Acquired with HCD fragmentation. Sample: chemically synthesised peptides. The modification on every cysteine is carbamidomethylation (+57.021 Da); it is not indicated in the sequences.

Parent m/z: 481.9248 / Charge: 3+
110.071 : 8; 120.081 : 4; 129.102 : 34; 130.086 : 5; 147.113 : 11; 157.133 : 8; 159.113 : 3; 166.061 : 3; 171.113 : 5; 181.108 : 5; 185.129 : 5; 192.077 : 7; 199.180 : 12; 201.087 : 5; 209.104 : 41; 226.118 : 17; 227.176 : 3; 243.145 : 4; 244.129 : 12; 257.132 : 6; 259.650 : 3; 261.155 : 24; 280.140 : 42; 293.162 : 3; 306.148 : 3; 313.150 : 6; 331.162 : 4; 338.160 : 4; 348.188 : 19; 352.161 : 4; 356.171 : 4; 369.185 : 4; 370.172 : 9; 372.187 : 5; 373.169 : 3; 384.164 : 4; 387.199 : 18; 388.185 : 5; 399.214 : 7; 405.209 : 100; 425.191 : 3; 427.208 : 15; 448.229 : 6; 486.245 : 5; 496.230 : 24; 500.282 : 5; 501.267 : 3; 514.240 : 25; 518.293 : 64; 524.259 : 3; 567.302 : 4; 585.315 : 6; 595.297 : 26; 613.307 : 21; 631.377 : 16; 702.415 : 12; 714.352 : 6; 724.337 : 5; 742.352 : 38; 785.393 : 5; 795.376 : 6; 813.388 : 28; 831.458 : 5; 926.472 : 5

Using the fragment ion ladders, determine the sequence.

Since the precursor at m/z 481.9248 has charge 3+, its neutral mass is 1442.753 Da.

y series from the C-terminal end, starting value H2O + H+ (19.018):
y1 147.113: +128.095 = K
y2 261.155: +114.042 = N
y3 348.188: +87.033 = S
y4 405.209: +57.021 = G
y5 518.293: +113.084 = L/I
y6 631.377: +113.084 = L/I
y7 702.415: +71.038 = A
y8 831.458: +129.043 = E
Gap from the last y ion to MH+: 612.30 = a gap, left open

Here is the b series, read from the N-terminus and starting from a proton (1.007):
b2 209.104: +208.097 = a gap (could be A + H, in either order)
b3 280.140: +71.036 = A
b4 427.208: +147.068 = F
b5 514.240: +87.032 = S
b6 613.307: +99.067 = V
b7 742.352: +129.045 = E
b8 813.388: +71.036 = A
b9 926.472: +113.084 = L/I

Reading, N- to C-terminus: [208.097]AFSVEALLGSNK (unresolved stretches are given as masses). L stands for leucine or isoleucine, which have the same mass.

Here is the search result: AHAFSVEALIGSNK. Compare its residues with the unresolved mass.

AH weighs 208.096, for the gap of 208.097.
The peptide's calculated mass is 1442.752 Da.

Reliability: firm
Peak annotations: 110.071 = imm. H; 120.081 = imm. F; 129.102 = y1-H2O; 130.086 = y1-NH3; 147.113 = y1; 157.133 = internal-AL-CO; 171.113 = internal-IG; 181.108 = a2; 185.129 = internal-AL; 199.180 = internal-LI-CO; 201.087 = internal-EA; 209.104 = b2; 227.176 = internal-LI; 243.145 = y2-H2O; 244.129 = y2-NH3; 259.650 = y5++; 261.155 = y2; 280.140 = b3; 331.162 = y3-NH3; 348.188 = y3; 356.171 = internal-HAF; 372.187 = internal-IGSN; 387.199 = y4-H2O; 388.185 = y4-NH3; 399.214 = a4; 405.209 = y4; 427.208 = b4; 486.245 = a5; 496.230 = b5-H2O; 500.282 = y5-H2O; 501.267 = y5-NH3; 514.240 = b5; 518.293 = y5; 585.315 = a6; 595.297 = b6-H2O; 613.307 = b6; 631.377 = y6; 702.415 = y7; 714.352 = a7; 724.337 = b7-H2O; 742.352 = b7; 785.393 = a8; 795.376 = b8-H2O; 813.388 = b8; 831.458 = y8; 926.472 = b9